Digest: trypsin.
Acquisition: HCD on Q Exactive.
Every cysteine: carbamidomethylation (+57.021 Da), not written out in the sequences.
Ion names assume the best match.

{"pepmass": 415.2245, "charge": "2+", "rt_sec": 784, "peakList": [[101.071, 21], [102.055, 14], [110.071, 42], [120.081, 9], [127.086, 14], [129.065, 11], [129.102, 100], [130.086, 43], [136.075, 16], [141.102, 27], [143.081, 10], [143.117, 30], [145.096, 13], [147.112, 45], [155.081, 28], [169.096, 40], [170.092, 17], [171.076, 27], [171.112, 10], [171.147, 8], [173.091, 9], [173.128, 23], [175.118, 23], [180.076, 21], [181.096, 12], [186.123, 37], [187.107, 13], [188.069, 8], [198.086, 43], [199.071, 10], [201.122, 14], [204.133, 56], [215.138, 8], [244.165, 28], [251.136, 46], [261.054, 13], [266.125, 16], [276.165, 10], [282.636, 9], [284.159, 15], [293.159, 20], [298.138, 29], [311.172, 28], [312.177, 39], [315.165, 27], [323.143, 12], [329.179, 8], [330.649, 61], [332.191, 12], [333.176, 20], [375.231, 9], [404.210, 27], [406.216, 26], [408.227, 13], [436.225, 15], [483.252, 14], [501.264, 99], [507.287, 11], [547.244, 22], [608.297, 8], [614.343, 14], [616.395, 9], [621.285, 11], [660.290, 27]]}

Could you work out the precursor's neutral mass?
The expression (m/z − 1.00728) × 2 evaluates to 828.434 Da.

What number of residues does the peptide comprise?
It contains 8 residues.

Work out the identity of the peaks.
y1 (147.112), y2 (204.133), y3 (333.176), y4 (404.210), y5 (501.264), y5++ (251.136), y6 (614.343), b3 (329.179), y1-H2O (129.102), y1-NH3 (130.086), y2-H2O (186.123), y2-NH3 (187.107), y3-H2O (315.165), y5-H2O (483.252), b2-H2O (198.086), b2-NH3 (199.071), b3-H2O (311.172), b4-H2O (408.227), b6-H2O (608.297), a1 (101.071), precursor-H2O++ (406.216), PAE internal (298.138), imm E (102.055)

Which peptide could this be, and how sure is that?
{"QSIPAEGK": "99%"}

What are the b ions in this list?
b3.

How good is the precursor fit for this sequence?
The theoretical value, m/z 415.2243, yields a relative error of +0.4 ppm.

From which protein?
Phospho-2-dehydro-3-deoxyheptonate aldolase (DASC09_006180, A0AAV5QEW4, Saccharomycopsis crataegensis), residues 314 to 321.